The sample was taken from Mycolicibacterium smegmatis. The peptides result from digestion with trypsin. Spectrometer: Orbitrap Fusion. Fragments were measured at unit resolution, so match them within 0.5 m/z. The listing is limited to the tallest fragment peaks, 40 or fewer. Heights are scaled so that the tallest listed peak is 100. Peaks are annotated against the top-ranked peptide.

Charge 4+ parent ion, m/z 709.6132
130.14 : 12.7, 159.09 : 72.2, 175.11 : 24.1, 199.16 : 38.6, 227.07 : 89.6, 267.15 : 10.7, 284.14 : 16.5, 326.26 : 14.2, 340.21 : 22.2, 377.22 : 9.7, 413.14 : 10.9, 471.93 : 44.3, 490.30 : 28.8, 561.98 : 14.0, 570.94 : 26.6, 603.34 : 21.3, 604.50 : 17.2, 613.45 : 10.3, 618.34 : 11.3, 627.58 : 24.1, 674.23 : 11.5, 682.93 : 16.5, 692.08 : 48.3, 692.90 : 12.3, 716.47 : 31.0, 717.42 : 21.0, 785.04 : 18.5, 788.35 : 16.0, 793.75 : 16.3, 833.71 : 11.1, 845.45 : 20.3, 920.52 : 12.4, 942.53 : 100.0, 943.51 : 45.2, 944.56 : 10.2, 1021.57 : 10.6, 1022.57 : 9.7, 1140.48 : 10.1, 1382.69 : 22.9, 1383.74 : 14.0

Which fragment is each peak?
- y1, 175.11
- y3, 377.22
- y4, 490.30
- y5, 603.34
- y6, 716.47
- y7, 845.45
- y8, 942.53
- y8^2, 471.93
- b2, 267.15
- b10, 1140.48
- b10^2, 570.94
- b11^2, 627.58
- b12, 1382.69
- b12^2, 692.08
- b13^2, 785.04
- b14^2, 833.71
- b12-H2O^2, 682.93
- a3, 340.21
- immonium W, 159.09
- y8+i, 943.51
- b12+i, 1383.74

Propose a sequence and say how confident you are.
1. EHTVRPTDFGIEWPEVPELILSDR | 99%

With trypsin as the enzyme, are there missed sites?
No site was missed.

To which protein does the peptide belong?
dTDP-4-dehydrorhamnose 3,5-epimerase (rmlC, A0QSK5), residues 143 to 166.